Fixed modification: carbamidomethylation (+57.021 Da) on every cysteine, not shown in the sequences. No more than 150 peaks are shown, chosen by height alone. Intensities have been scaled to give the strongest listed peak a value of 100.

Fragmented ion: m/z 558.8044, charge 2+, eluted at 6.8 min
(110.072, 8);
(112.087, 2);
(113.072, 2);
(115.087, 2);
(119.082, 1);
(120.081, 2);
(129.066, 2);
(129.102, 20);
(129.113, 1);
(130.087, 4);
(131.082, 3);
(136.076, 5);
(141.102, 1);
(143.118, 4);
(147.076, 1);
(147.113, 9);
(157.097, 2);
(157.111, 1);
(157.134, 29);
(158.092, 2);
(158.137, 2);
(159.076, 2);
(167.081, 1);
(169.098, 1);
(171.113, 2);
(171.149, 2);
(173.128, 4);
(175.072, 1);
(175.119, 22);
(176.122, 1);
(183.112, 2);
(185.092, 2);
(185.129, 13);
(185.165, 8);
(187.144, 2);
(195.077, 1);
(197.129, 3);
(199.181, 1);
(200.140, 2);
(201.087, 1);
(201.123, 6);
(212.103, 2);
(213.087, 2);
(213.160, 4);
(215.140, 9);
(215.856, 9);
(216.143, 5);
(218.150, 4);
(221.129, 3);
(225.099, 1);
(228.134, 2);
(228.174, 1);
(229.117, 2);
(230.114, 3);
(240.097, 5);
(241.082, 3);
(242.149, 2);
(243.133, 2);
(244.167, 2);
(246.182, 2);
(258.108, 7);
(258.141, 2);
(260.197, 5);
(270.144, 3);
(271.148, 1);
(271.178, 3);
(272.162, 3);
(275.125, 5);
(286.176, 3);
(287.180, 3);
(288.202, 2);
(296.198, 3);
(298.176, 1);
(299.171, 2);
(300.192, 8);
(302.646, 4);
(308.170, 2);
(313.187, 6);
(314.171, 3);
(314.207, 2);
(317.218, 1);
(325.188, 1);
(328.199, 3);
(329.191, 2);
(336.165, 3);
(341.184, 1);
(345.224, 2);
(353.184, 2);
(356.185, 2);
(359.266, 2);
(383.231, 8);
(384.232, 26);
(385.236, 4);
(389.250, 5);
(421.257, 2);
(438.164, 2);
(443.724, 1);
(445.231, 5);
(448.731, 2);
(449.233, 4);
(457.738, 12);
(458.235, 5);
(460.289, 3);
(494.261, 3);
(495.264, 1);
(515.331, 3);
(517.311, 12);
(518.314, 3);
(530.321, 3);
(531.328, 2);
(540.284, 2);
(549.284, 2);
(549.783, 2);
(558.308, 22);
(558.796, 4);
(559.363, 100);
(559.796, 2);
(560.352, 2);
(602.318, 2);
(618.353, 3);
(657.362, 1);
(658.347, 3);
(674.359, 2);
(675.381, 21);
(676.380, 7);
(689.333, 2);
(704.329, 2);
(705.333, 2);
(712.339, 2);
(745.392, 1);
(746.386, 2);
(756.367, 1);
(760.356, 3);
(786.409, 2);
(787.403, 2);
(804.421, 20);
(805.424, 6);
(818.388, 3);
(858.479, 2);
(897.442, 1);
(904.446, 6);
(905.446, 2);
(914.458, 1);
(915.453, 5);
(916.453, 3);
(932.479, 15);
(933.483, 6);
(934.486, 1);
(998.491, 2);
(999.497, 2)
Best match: AIQEGTGATIR
Reliability: 0.99
Molecular formula: C46H81N15O17
Calculated monoisotopic mass: 1115.5935 Da
Mass error: +0.7 ppm
Intensity explained: 32%
Backbone bonds with an ion: 9 of 10
Taxon: Brachypodium distachyon
Neutral mass: 1115.594 Da
Residues whose order the peaks leave open: A1-I2
Explained peaks: 175.119 = y_1; 288.202 = y_2; 389.250 = y_3; 460.289 = y_4; 517.311 = y_5; 618.353 = y_6; 675.381 = y_7; 804.421 = y_8; 932.479 = y_9; 185.129 = b_2; 313.187 = b_3; 158.092 = y_1-NH3; 271.178 = y_2-NH3; 657.362 = y_7-H2O; 658.347 = y_7-NH3; 329.191 = y_7-H2O++; 786.409 = y_8-H2O; 787.403 = y_8-NH3; 914.458 = y_9-H2O; 915.453 = y_9-NH3; 457.738 = y_9-H2O++; 157.134 = a_2; 212.103 = internal TGA-H2O; 230.114 = internal TGA; 286.176 = internal ATI; 112.087 = imm. R-NH3; 129.113 = imm. R; 158.137 = a_2 iso1; 176.122 = y_1 iso1; 518.314 = y_5 iso1; 676.380 = y_7 iso1; 805.424 = y_8 iso1; 916.453 = y_9-NH3 iso1; 933.483 = y_9 iso1; 934.486 = y_9 iso2

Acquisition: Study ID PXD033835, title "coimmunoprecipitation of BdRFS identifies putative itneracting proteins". The sample was taken from Brachypodium distachyon. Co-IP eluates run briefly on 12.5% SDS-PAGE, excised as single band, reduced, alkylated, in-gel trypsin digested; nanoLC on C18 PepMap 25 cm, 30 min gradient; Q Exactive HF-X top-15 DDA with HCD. Sample conditions: material: leaf; health: healthy; extract: co-immunoprecipitation eluate, in-gel trypsin digest. The protease used was trypsin. Peptide fragmentation: HCD.